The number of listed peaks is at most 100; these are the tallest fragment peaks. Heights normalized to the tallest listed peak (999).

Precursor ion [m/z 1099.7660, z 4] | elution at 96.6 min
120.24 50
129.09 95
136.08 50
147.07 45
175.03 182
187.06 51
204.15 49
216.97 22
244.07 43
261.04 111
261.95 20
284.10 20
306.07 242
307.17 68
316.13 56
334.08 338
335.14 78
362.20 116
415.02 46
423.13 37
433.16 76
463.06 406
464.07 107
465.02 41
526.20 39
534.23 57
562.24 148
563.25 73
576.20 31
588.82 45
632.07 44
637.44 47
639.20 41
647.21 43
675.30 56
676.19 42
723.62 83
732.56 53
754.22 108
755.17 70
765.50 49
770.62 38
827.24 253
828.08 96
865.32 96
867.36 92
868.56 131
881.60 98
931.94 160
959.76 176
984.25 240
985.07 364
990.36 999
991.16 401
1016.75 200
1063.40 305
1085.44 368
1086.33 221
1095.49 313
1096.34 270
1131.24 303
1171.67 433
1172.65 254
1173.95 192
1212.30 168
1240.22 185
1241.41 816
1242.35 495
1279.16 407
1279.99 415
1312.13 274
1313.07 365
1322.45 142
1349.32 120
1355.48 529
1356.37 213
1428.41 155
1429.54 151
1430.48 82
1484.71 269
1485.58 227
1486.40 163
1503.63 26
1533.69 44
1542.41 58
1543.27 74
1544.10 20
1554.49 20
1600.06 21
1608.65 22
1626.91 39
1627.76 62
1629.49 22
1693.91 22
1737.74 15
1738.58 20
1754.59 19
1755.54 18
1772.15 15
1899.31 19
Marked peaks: 147.07 [y1], 204.15 [y2], 261.04 [y3], 362.20 [y4], 433.16 [y5], 1484.71 [y13], 1171.67 [y21++], 1240.22 [y22++], 827.24 [y22+++], 881.60 [y23+++], 990.36 [y27+++], 1542.41 [y28++], 1131.24 [y31+++], 1173.95 [y32+++], 1212.30 [y33+++], 1241.41 [y34+++], 1312.13 [y36+++], 334.08 [b2], 463.06 [b3], 675.30 [b5], 1428.41 [b12], 959.76 [b17++], 129.09 [y1-H2O], 187.06 [y2-NH3], 244.07 [y3-NH3], 316.13 [b2-H2O], 1608.65 [b14-H2O], 306.07 [a2], 534.23 [a4], 562.24 [y6 or b4], 1085.44 [y19++ or y30+++], 1279.16 [y35+++ or b33+++], 1095.49 [precursor-H2O++++], 136.08 [Y immonium], 464.07 [b3 isotope], 1429.54 [b12 isotope], 1485.58 [y13 isotope]
Proposed peptide: FWEVISDEHGIDPTGAYHGDSDLQLERINVYYNEATGGK (confidence 99%)
Modifications: none
Calculated monoisotopic mass: 4395.0356 Da
Error: -0.2 ppm
Bond coverage: 17 of 38
Taxon: Xenopus laevis
Residues whose order the peaks leave open: F1-W2, V4-I5, H9-I11, P13-A16, G19-E26, R27-E34

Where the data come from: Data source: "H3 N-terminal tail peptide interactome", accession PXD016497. The analysed material came from Xenopus laevis. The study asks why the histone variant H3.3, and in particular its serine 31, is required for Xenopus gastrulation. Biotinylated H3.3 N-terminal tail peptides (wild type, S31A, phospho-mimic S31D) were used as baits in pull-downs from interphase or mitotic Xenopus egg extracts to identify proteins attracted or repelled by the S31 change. Sample details: material: egg extract; extract: biotinylated H3.3 N-terminal tail peptide pull-down, streptavidin beads. For digestion, trypsin was used. The instrument in this experiment was Orbitrap Fusion; ions were fragmented by HCD. Fragment tolerance: 0.5 m/z.